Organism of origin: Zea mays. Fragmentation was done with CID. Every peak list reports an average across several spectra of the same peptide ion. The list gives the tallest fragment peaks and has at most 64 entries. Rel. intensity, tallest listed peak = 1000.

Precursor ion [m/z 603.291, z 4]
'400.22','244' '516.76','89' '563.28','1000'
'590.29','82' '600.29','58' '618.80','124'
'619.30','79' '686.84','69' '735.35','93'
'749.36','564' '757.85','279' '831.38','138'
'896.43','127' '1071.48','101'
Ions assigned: {"y3": 400.22, "b9²⁺": 516.76, "y4": 563.28, "b10²⁺": 590.29, "b11²⁺": 618.80, "b11²⁺ 13C": 619.30, "b6": 735.35, "y5": 749.36, "b13²⁺": 757.85, "b14²⁺": 831.38, "y6": 896.43}
Peptide matches:
  WEKPGHSPLFGYDFWYQPR [good, 90%]
Modified residues: none; Elemental formula: C118H152N28O28